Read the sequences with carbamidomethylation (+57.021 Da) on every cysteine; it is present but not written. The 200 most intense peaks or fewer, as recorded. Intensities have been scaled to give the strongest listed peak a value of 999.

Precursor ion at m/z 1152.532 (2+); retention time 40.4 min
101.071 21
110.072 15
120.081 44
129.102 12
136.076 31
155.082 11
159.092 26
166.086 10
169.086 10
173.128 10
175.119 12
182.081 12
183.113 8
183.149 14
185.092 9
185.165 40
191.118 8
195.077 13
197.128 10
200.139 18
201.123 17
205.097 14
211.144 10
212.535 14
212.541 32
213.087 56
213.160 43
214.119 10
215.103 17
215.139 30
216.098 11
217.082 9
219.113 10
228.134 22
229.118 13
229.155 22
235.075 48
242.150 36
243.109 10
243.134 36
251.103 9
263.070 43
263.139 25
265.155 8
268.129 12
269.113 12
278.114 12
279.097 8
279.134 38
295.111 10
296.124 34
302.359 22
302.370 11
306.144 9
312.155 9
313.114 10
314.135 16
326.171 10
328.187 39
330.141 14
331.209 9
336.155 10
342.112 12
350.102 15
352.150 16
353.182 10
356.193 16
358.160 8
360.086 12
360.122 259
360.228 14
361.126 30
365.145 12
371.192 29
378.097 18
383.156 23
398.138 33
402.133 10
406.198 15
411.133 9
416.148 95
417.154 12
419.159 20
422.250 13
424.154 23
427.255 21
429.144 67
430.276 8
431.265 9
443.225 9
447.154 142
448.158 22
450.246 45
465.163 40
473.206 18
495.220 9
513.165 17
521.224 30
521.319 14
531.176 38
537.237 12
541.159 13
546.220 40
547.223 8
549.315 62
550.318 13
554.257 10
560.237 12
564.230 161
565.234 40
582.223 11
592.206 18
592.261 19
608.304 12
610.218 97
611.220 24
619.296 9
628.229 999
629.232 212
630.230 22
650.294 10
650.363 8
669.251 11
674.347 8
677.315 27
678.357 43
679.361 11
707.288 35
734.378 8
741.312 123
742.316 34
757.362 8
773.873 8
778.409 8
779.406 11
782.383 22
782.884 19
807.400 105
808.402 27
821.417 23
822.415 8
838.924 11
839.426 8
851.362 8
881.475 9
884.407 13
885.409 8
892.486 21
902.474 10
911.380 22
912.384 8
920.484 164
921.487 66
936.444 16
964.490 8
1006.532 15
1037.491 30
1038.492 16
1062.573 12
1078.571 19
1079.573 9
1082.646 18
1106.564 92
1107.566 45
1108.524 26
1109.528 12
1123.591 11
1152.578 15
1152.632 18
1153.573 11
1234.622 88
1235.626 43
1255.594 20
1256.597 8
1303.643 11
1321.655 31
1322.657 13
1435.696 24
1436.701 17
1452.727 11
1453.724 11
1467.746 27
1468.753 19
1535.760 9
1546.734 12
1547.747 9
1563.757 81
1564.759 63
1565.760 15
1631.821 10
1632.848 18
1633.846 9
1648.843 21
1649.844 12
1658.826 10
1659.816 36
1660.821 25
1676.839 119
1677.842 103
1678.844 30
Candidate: AAGIHVEELWQSNQLPDM(+15.99)SY
Certainty: high
Close rivals: n/a
PTMs: oxidation on M18 | Chemical formula: C101H150N26O34S | Matched intensity: 73% | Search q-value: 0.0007 | From protein: Succinate dehydrogenase flavoprotein subunit (sdhA, A0AAN5KTJ4) | Protein positions: 413-432 | Taxon: Legionella pneumophila | Observed mass: 2303.049 Da | Termini: one end was not made by the enzyme | Residues whose order the peaks leave open: A1-H5
Assignments:
Imm-Q: 101.071
Imm-H: 110.072
Imm-Y: 136.076
Imm-W: 159.092
y1: 182.081
int LP-CO: 183.149
int PD-CO: 185.092
int VE-CO: 201.123
int LP: 211.144
int PD: 213.087
int EL-CO: 215.139
int QS: 216.098
int VE: 229.118
int M(+15.99)S: 235.075
int QL: 242.150
int NQ: 243.109
int EL: 243.134
y2-H2O: 251.103
int DM(+15.99): 263.070
y2: 269.113
int LPD: 326.171
int QSN: 330.141
int DM(+15.99)S: 350.102
y3-CH4SO: 352.150
int NQL: 356.193
int VEE: 358.160
int PDM(+15.99): 360.122
int PDM(+15.99) isotope: 361.126
y3-H2O: 398.138
y3: 416.148
y3 isotope: 417.154
a5: 422.250
int SNQL: 443.225
int PDM(+15.99)S: 447.154
int PDM(+15.99)S isotope: 448.158
b5: 450.246
int LPDM(+15.99): 473.206
int HVEE: 495.220
y4-H2O: 513.165
a6: 521.319
y4: 531.176
b6: 549.315
b6 isotope: 550.318
y5-CH4SO: 564.230
y5-CH4SO isotope: 565.234
y5-H2O: 610.218
y5-H2O isotope: 611.220
y5: 628.229
y5 isotope: 629.232
y5 2nd isotope: 630.230
a7: 650.363
y6-CH4SO: 677.315
b7: 678.357
b7 isotope: 679.361
y6: 741.312
y6 isotope: 742.316
b14-NH3^2+: 773.873
a8: 779.406
b14^2+: 782.383
b14^2+ isotope: 782.884
b8: 807.400
b8 isotope: 808.402
b15^2+: 838.924
b15^2+ isotope: 839.426
y7-H2O: 851.362
a9: 892.486
b9-H2O: 902.474
b9: 920.484
b9 isotope: 921.487
b17-NH3^2+: 936.444
a10: 1078.571
a10 isotope: 1079.573
b10: 1106.564
b10 isotope: 1107.566
b11: 1234.622
b11 isotope: 1235.626
b12-H2O: 1303.643
b12: 1321.655
b12 isotope: 1322.657
b13: 1435.696
b13 isotope: 1436.701
a14: 1535.760
b14-NH3: 1546.734
b14-NH3 isotope: 1547.747
b14: 1563.757
b14 isotope: 1564.759
b14 2nd isotope: 1565.760
a15: 1648.843
a15 isotope: 1649.844
b15-H2O: 1658.826
b15-NH3: 1659.816
b15-NH3 isotope: 1660.821
b15: 1676.839
b15 isotope: 1677.842
b15 2nd isotope: 1678.844

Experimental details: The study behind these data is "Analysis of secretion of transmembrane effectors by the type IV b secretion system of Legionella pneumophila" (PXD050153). Taxonomy: Legionella pneumophila. Digestion was done with trypsin. Instrument = Q Exactive; fragmentation = HCD.